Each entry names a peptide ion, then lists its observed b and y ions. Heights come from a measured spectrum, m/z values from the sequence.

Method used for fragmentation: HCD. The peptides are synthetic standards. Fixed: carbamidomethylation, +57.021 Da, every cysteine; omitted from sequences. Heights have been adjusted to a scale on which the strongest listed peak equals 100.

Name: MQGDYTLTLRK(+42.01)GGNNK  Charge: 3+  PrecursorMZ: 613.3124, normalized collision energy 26
147.113(1) (y1)
260.106(12) (b2)
515.294(3) (y9++)
571.836(4) (y10++)
622.359(7) (y11++)
703.891(11) (y12++)
761.405(6) (y13++)
789.915(100) (y14++)
846.412(1) (b15++)
853.945(21) (y15++)

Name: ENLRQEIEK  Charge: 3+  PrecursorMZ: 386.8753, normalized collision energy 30
147.113(100) (y1)
244.093(2) (b2)
276.155(51) (y2)
389.239(30) (y3)
401.725(62) (y6++)
458.267(39) (y7++)
515.288(21) (y8++)
518.282(13) (y4)
641.337(17) (b5)
646.341(6) (y5)
883.463(4) (b7)

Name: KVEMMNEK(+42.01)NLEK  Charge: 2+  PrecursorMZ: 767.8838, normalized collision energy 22
147.113(19) (y1)
228.171(18) (b2)
276.155(32) (y2)
357.213(18) (b3)
488.254(15) (b4)
503.282(19) (y4)
573.768(9) (b9++)
619.294(19) (b5)
673.388(17) (y5)
703.836(11) (y11++)
733.337(15) (b6)
802.430(10) (y6)
916.473(48) (y7)
1032.485(13) (b8)
1047.514(18) (y8)
1178.554(43) (y9)
1259.612(35) (b10)
1307.597(100) (y10)
1388.655(56) (b11)
1406.665(60) (y11)

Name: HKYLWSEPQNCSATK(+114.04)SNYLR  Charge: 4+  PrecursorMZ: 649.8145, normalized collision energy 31
175.119(10) (y1)
266.161(6) (b2)
288.203(6) (y2)
364.698(14) (b5++)
408.214(7) (b6++)
428.544(1) (b10+++)
429.224(5) (b3)
447.743(9) (y6++)
451.266(7) (y3)
472.735(20) (b7++)
498.267(14) (y7++)
521.261(5) (b8++)
533.786(3) (y8++)
542.309(8) (b4)
551.599(24) (y13+++)
565.309(14) (y4)
577.302(3) (y9++)
585.291(8) (b9++)
642.312(4) (b10++)
652.341(52) (y5)
657.317(6) (y10++)
714.338(8) (y11++)
722.327(3) (b11++)
723.344(7) (y17+++)
728.388(13) (b5)
765.843(2) (b12++)
770.352(12) (b18+++)
778.368(6) (y12++)
801.362(3) (b13++)
815.420(8) (b6)
826.894(100) (y13++)
851.886(2) (b14++)
891.415(2) (y14++)
894.479(16) (y6)
934.931(2) (y15++)
944.462(19) (b7)
995.527(17) (y7)
1066.564(10) (y8)
1153.596(9) (y9)
1169.574(2) (b9)
1313.627(4) (y10)
1427.670(7) (y11)